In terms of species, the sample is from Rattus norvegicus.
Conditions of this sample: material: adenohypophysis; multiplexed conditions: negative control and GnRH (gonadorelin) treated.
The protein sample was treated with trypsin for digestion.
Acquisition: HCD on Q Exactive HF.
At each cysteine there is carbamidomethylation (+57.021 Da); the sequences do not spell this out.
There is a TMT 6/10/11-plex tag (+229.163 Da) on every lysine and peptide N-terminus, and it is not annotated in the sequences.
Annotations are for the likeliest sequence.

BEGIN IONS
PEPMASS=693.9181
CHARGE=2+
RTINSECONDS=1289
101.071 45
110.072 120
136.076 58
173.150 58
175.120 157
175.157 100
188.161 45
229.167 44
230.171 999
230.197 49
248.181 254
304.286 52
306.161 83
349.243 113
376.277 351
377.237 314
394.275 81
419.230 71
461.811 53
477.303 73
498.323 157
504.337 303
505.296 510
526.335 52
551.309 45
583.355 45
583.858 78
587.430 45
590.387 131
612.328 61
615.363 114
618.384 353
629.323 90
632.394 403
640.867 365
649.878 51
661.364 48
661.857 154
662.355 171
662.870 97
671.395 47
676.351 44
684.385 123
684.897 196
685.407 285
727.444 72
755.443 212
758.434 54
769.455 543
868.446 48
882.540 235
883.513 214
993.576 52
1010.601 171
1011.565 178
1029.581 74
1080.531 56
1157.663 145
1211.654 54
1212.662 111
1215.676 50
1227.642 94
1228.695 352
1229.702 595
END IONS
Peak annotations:
m/z 376.28: y1
m/z 504.34: y2
m/z 632.39: y3
m/z 769.46: y4
m/z 882.54: y5
m/z 1010.60: y6
m/z 377.24: b1
m/z 505.30: b2
m/z 618.38: b3
m/z 755.44: b4
m/z 883.51: b5
m/z 1011.57: b6
m/z 615.36: y3-NH3
m/z 993.58: y6-NH3
m/z 349.24: a1
m/z 477.30: a2
m/z 590.39: a3
m/z 727.44: a4
m/z 685.41: parent-NH3++
m/z 101.07: imm(Q)
m/z 110.07: imm(H)
m/z 230.17: whole tag
Potential peptides:
- FQIHQQK, probability 0.99
PTMs: only the fixed ones
Chemical formula: C58[13C]8H105N15[15N]2O15
Mass error: +2.3 ppm
Explained intensity: 56%
Neutral mass: 1385.822 Da